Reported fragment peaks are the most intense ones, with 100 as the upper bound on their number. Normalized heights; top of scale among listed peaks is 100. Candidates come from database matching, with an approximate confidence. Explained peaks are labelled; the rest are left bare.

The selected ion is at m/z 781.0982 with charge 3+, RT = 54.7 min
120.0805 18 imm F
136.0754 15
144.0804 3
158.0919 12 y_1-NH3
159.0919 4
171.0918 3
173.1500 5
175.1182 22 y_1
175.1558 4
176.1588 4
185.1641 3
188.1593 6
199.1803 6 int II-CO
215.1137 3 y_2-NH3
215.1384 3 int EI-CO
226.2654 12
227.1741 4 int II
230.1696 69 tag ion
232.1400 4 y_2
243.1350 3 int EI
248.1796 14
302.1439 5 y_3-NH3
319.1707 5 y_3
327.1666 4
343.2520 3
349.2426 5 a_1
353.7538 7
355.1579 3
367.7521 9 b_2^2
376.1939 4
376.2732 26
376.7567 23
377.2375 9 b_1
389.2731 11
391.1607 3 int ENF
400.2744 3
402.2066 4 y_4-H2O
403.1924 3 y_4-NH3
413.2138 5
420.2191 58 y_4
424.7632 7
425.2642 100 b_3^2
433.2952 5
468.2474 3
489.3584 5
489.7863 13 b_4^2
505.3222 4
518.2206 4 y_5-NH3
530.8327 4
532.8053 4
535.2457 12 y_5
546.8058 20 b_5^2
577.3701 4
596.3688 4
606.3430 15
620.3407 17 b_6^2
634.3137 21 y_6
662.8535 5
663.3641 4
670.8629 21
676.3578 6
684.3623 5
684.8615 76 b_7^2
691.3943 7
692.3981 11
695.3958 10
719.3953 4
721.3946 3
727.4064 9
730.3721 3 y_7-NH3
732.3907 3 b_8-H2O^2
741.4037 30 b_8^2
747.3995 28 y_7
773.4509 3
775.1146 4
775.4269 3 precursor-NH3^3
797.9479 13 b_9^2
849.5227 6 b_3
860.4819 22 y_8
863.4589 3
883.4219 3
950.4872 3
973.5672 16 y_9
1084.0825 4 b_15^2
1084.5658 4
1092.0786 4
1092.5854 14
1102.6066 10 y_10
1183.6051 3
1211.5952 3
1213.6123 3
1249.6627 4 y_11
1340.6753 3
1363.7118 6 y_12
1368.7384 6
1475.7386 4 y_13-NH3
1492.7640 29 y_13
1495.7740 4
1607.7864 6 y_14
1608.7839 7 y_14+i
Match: [TMT6plex]-FK[TMT6plex]N[Deamidated]ENFEIIIVDTSGR [secure, 99%]
Monoisotopic mass: 2340.2731 Da; Intensity explained: 66%; Bonds covered: 15 of 15; Protein match: Signal recognition particle subunit SRP54 (SRP54, P61011); Position in protein: 179-194; Order not shown by the fragments: none

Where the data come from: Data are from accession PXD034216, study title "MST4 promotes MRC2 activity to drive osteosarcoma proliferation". The specimen is from Homo sapiens. Conditions of this sample: strain: SaOS-2; material: osteosarcoma cells; tmt mix: MST4 overexpression and empty vector control, three replicates each. The sample was digested using trypsin. Spectra were acquired by HCD fragmentation; the instrument was Orbitrap Fusion.